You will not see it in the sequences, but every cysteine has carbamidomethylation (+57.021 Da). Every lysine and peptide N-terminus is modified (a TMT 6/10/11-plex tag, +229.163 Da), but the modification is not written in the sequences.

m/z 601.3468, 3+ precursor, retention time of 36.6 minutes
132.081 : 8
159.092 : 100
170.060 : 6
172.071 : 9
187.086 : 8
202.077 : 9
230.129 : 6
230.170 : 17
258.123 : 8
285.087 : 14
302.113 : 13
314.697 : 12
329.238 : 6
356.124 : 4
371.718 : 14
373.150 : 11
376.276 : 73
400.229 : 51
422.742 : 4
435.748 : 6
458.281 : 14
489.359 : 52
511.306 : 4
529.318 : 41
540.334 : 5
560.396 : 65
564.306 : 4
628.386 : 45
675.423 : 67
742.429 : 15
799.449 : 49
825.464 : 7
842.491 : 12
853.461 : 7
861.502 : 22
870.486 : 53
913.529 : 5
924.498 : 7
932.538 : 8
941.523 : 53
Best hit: VEAVNGAAWDALK - 99%
Mods: only the fixed ones; Elemental formula: C76[13C]8H134N18[15N]2O23; Calculated monoisotopic mass: 1801.0140 Da; Intensity explained: 84%; Cleavages seen: 12 of 12; Specificity: one end was not made by the enzyme
Fragment assignments:
159.092,imm W
172.071,internal NG
230.129,internal AW-CO
230.170,intact tag
258.123,internal AW
302.113,internal WD
329.238,b1
373.150,internal AWD
376.276,y1
422.742,y5-NH3++
458.281,b2
489.359,y2
511.306,b3-H2O
529.318,b3
560.396,y3
628.386,b4
675.423,y4
742.429,b5
799.449,b6
842.491,a7
853.461,b7-NH3
861.502,y5
870.486,b7
913.529,a8
924.498,b8-NH3
932.538,y6
941.523,b8

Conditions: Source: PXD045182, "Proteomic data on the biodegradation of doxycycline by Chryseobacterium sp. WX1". Derived from Chryseobacterium sp. P567. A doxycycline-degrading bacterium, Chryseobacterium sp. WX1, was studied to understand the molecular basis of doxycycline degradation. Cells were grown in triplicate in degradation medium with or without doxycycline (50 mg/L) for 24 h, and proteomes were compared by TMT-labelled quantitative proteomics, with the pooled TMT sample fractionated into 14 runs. Sample conditions: strain: WX1; material: cells; time: 24 h; medium: doxycycline degradation medium. Peptides were produced with trypsin as the protease. Acquired on Orbitrap Exploris 480 with HCD.